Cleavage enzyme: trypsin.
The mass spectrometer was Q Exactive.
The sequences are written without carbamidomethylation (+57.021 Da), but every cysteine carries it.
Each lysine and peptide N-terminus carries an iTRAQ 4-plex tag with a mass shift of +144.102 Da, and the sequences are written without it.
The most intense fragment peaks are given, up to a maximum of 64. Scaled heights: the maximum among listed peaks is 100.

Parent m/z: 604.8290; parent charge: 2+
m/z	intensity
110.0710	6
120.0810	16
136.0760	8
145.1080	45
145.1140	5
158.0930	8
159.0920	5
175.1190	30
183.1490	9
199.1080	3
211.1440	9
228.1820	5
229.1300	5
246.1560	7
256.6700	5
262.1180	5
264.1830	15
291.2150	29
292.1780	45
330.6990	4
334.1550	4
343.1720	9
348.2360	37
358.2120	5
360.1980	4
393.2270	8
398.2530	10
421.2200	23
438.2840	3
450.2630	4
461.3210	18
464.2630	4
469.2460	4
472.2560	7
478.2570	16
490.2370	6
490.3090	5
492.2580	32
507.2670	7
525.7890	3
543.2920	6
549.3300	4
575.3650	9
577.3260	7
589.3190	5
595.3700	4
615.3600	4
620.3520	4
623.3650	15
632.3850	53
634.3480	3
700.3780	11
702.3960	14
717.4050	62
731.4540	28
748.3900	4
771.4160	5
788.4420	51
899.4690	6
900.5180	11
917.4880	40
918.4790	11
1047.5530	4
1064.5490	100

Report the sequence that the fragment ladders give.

Precursor m/z = 604.8290, charge = 2+, neutral mass = 1207.643 Da.

Stepping through the y ions from the C-terminus, beginning from water plus a proton (19.018):
y1 175.1190: +156.1012 = R
y2 246.1560: +71.0370 = A
y3 360.1980: +114.0420 = N
y4 507.2670: +147.0690 = F
y5 620.3520: +113.0850 = L/I
y6 717.4050: +97.0530 = P
y7 788.4420: +71.0370 = A
y8 917.4880: +129.0460 = E
Difference between MH+ and the last y ion: 291.16 = F with the terminal +144.10

The b series goes from the N-terminus, and its starting value is a proton (1.007):
b1 292.1780: +291.1707 = F with the terminal +144.10
b2 421.2200: +129.0420 = E
b3 492.2580: +71.0380 = A
b5 702.3960: +210.1380 = a gap that could be L/I + P

The sequence assigned to this spectrum is FEAPLFNAR, and its computed mass is 1207.647 Da. These steps cannot tell L from I.

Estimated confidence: secure, 99%
Labelled peaks: 120.0810 (immonium F); 145.1080 (whole tag); 158.0930 (y1-NH3+); 175.1190 (y1+); 183.1490 (int. PL-CO); 211.1440 (int. PL); 229.1300 (y2-NH3+); 246.1560 (y2+); 262.1180 (int. FN); 264.1830 (a1+); 292.1780 (b1+); 343.1720 (y3-NH3+); 358.2120 (int. PLF); 360.1980 (y3+); 393.2270 (a2+); 421.2200 (b2+); 464.2630 (a3+); 472.2560 (int. PLFN); 490.2370 (y4-NH3+); 492.2580 (b3+); 507.2670 (y4+); 543.2920 (int. PLFNA); 620.3520 (y5+); 700.3780 (y6-NH3+); 702.3960 (b5+); 717.4050 (y6+); 771.4160 (y7-NH3+); 788.4420 (y7+); 899.4690 (y8-H2O+); 917.4880 (y8+)